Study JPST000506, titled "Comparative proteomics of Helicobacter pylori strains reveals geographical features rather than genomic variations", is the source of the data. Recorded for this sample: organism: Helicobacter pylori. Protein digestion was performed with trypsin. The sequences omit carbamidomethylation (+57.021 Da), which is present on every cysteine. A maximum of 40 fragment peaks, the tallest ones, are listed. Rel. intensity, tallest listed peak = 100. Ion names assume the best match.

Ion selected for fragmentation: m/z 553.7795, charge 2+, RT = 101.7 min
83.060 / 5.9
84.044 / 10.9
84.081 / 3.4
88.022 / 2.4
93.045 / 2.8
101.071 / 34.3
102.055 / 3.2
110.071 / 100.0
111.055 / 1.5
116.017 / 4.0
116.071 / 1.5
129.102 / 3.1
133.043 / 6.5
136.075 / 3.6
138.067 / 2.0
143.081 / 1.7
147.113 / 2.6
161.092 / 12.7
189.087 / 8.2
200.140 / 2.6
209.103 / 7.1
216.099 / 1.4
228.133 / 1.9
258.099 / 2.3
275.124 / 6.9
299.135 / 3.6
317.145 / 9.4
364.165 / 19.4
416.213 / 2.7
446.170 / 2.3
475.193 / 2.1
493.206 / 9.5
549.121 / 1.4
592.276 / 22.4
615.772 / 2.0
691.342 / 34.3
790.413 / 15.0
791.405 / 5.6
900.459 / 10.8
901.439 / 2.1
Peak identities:
y(1)+ +K 147.113
y(3)+ +GC 364.165
y(4)+ +E 493.206
y(5)+ +V 592.276
y(6)+ +V 691.342
y(7)+ +V 790.413
b(2)+ +TS 189.087
b(3)+ +Q 317.145
b(4)+ +V 416.213
y(1)-H2O+ 129.102
y(4)-H2O+ 475.193
y(8)-H2O+ 900.459
y(8)-NH3+ 901.439
b(3)-H2O+ 299.135
a(2)+ 161.092
QV-CO internal 200.140
SQ internal 216.099
QV internal 228.133
VEGC internal 446.170
Imm-E-H2O 84.044
Imm-K-NH3 84.081
Imm-Q 101.071
Imm-E 102.055
Imm-C(cam) 133.043
Possible peptides:
1. TSQVVVEGCK (0.99)
Chemical formula: C45H79N13O17S
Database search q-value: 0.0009
Protein match: Large ribosomal subunit protein uL24 (rplX, P56049)
Location: 32-41
Precursor neutral mass: 1105.544 Da